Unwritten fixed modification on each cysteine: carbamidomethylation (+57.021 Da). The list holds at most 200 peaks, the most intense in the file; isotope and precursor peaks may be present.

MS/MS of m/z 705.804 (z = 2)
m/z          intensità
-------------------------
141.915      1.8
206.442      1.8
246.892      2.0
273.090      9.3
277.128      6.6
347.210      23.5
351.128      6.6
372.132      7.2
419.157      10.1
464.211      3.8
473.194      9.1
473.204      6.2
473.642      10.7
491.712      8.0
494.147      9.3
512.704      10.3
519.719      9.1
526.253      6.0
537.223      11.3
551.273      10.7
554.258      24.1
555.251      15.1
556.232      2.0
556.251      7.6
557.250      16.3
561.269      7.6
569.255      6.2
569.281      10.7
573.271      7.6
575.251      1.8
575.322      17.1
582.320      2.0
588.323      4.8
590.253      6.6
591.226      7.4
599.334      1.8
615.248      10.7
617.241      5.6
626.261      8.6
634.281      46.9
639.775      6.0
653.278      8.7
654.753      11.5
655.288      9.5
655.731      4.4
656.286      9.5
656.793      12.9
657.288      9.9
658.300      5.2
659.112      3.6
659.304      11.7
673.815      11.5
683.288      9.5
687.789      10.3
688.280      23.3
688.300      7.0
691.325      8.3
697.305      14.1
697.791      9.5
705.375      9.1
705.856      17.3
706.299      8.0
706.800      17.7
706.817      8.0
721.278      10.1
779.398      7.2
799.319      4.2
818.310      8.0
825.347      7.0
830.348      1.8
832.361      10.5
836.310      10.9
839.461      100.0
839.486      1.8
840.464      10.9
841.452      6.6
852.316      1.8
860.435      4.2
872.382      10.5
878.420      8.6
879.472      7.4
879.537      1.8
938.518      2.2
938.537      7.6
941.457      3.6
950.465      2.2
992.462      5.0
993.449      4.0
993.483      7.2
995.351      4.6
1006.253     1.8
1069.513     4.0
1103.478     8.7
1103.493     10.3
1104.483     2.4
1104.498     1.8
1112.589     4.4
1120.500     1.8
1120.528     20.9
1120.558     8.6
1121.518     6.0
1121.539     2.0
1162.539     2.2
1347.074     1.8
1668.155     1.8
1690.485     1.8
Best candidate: (ac)-TM(ox)QNTSDLDTAR
Conf.: 0.90
PTMs: acetylation on the N-terminus and oxidation on M2; Calculated mass: 1409.6093 Da; Intensity explained: 22%; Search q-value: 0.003; Protein match: Junction plakoglobin (JUP, P14923); Protein positions: 192-203; Precursor neutral mass: 1409.593 Da
Ions assigned: 634.281 = y11²⁺, 347.210 = y3, 1120.528 = y10, 575.322 = y5, 697.305 = precursor-NH3²⁺, 673.815 = precursor-CH4SO²⁺, 836.310 = b7, 1103.493 = y10-NH3, 419.157 = b3, 721.278 = b6, 273.090 = b2-H2O, 878.420 = y8, 818.310 = b7-H2O, 992.462 = y9, 1121.539 = y10 13C, 1104.498 = y10-NH3 13C

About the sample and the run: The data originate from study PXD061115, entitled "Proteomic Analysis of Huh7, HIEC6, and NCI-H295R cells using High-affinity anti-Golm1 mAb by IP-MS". The sample analysed here came from Homo sapiens. Cleaved with trypsin. Run on Bruker Daltonics timsTOF series.